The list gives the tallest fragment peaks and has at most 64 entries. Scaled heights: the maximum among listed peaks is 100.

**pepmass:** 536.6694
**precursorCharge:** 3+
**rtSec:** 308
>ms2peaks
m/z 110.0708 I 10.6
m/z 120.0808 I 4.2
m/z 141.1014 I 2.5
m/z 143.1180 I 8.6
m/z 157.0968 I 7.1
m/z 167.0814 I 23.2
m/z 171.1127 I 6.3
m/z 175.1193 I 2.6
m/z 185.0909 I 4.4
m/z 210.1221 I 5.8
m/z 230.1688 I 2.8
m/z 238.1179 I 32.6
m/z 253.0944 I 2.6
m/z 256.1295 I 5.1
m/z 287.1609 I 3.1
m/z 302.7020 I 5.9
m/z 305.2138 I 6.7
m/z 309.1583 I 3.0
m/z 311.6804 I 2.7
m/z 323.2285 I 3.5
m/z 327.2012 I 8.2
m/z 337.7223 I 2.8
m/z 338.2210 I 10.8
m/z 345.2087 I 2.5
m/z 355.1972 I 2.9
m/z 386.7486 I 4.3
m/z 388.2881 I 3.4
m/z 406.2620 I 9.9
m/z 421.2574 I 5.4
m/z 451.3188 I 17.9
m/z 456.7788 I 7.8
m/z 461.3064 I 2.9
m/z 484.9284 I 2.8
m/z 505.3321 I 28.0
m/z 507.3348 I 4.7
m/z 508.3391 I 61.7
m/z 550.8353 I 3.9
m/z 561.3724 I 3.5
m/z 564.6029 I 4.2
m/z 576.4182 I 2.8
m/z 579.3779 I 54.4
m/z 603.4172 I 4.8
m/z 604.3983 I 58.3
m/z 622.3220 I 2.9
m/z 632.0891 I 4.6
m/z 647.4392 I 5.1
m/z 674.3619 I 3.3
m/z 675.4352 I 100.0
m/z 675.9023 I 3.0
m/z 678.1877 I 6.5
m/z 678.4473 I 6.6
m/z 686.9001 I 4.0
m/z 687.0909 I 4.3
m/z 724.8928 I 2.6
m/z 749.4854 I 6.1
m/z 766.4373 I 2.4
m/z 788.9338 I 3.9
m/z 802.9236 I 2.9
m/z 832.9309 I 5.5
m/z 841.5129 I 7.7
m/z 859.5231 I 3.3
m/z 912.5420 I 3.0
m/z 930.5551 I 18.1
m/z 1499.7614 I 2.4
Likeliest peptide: [+304.2071]-TVVAPSAVAGK[+304.2071]
Certainty: very strong, 99%
PTMs: a TMTpro tag on the N-terminus and a TMTpro tag on K11
Chemical formula: C60[13C]14H128N14[15N]4O20
Calculated mass: 1606.9903 Da
Error: -2.5 ppm
Explained intensity: 73%
Cleavages seen: 9 of 10
Protein: NADH dehydrogenase [ubiquinone] 1 beta subcomplex subunit 11, mitochondrial (NDUFB11, Q9NX14)
Location: 36-46
Taxon: Homo sapiens
Observed mass: 1606.986 Da
Identified fragments: 675.4352 b4 | 508.3391 y2 | 604.3983 b3 | 579.3779 y3 | 238.1179 APS-H2O internal | 505.3321 b2 | 167.0814 PS-H2O internal | 930.5551 b7 | 451.3188 y1 | 406.2620 b1 | 143.1180 VA-CO internal | 841.5129 b6-H2O | 157.0968 PS-CO internal | 305.2138 whole tag | 678.4473 y4 | 171.1127 VA internal | 749.4854 y5 | 256.1295 APS internal | 647.4392 a4 | 185.0909 PS internal | 859.5231 b6 | 912.5420 b7-H2O | 355.1972 VAPS internal

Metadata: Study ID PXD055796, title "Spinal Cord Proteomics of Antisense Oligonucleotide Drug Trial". The sample originates from Homo sapiens. The sample: run type: fraction series; material: spinal cord tissue; extract: high-pH reversed-phase peptide fraction; fraction: 23. Proteolytic enzyme: trypsin. Run on Orbitrap Astral, fragmented with HCD.